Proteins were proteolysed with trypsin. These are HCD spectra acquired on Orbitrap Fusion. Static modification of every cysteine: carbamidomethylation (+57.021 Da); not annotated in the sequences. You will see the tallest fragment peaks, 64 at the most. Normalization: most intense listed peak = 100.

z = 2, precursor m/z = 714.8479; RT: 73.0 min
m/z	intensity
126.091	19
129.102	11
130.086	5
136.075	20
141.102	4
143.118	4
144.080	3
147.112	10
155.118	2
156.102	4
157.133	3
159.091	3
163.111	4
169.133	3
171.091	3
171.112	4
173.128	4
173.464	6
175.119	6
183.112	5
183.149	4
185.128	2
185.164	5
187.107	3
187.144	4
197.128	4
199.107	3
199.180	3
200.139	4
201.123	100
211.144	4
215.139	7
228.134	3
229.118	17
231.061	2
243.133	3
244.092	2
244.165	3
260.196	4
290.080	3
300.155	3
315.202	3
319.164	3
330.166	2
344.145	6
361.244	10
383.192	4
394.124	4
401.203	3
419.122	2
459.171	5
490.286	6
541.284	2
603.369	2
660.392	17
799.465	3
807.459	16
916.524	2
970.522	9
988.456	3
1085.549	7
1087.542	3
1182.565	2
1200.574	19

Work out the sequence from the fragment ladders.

The precursor sits at m/z 714.8479 with charge 2+, so the neutral mass is 1427.681 Da.

y series read C-terminus first; origin at water plus a proton (19.018):
y1 147.112: +128.094 = K
y2 260.196: +113.084 = L/I
y3 361.244: +101.048 = T
y4 490.286: +129.042 = E
y5 603.369: +113.083 = L/I
y6 660.392: +57.023 = G
y7 807.459: +147.067 = F
y8 970.522: +163.063 = Y
y9 1085.549: +115.027 = D
y10 1200.574: +115.025 = D
Beyond the last y ion, up to the whole peptide (MH+): 228.11 = possibly D + L/I, or E + V

b ladder from the N-terminus, baseline proton = 1.007:
b2 229.118: +228.111 = possibly D + L/I, or E + V, or M + P
b3 344.145: +115.027 = D
b4 459.171: +115.026 = D

Combined: [228.111 Da]DDYFGLETLK. These steps give only the mass of each gap. Leu and Ile weigh the same, so both are written L.

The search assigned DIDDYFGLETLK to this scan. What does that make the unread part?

228.111 Da is DI, whose residues add up to 228.111.
Whole peptide: calculated 1427.682 Da, measured 1427.681.

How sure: very strong, 99%
Fragment ions: 147.112 (y1), 260.196 (y2), 361.244 (y3), 490.286 (y4), 603.369 (y5), 660.392 (y6), 807.459 (y7), 970.522 (y8), 1085.549 (y9), 1200.574 (y10), 229.118 (b2), 344.145 (b3), 459.171 (b4), 129.102 (y1-H2O), 130.086 (y1-NH3), 1182.565 (y10-H2O), 201.123 (a2), 143.118 (int. GL-CO), 171.112 (int. GL), 187.144 (int. TL-CO), 197.128 (int. TL-H2O), 215.139 (int. TL), 231.061 (int. DD), 243.133 (int. LE), 300.155 (int. GLE), 394.124 (int. DDY), 401.203 (int. GLET), 136.075 (immonium Y)